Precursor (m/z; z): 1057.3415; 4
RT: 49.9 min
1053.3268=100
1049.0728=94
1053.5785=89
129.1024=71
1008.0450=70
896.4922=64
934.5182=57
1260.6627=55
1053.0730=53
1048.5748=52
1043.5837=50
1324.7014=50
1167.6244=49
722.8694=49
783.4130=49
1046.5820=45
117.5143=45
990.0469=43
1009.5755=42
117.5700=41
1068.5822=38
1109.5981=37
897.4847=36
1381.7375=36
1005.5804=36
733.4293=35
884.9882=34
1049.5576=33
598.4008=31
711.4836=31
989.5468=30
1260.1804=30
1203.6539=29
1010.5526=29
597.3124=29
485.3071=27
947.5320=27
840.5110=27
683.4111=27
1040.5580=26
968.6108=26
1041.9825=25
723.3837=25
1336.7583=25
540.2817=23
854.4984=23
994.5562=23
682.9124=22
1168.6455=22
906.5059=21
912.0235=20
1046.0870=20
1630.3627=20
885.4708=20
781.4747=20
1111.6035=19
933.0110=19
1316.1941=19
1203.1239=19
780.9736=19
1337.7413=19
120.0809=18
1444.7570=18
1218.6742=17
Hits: {"KGISVLIEKPIADTIENANEIIAEAEKNNVILSVGHVER": "high, 99%"}
Mods: none
Formula: C185H313N51O61
Calculated mass: 4225.2958 Da
Precursor mass error: +9.7 ppm
Bond coverage: 22 of 38
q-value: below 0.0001
Precursor neutral mass: 4225.337 Da
Order not shown by the fragments: K1-V5, P10-D13, N19-E20, E24-E26, N28-V30, S33-V34, H36-R39
What each peak is:
  485.3071 b(5)
  540.2817 y(4)
  597.3124 y(5)
  598.4008 b(6)
  682.9124 b(13)++
  683.4111 b(13)++ 13C
  711.4836 b(7)
  733.4293 b(14)++
  780.9736 b(15)-H2O++
  781.4747 b(15)-NH3++
  783.4130 y(7)
  840.5110 b(8)
  854.4984 b(16)++
  896.4922 y(8)
  897.4847 y(16)++
  933.0110 y(17)++
  968.6108 b(9)
  989.5468 y(18)++
  990.0469 y(18)++ 13C
  1009.5755 y(9)
  1046.0870 y(19)++
  1046.5820 y(19)++ 13C
  1053.0730 precursor-NH3++++
  1053.3268 precursor-NH3++++ 13C
  1053.5785 precursor-NH3++++ 13C2
  1068.5822 b(20)++
  1167.6244 y(21)++
  1203.1239 y(22)++
  1260.1804 y(23)++
  1316.1941 y(24)-NH3++
  1324.7014 y(24)++
  1336.7583 y(12)
  1381.7375 b(26)++

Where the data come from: Species in the dataset: Nitratidesulfovibrio vulgaris str. Hildenborough and Methanococcus maripaludis S2. Digestion: trypsin. Data were collected with HCD fragmentation on Orbitrap Exploris 480.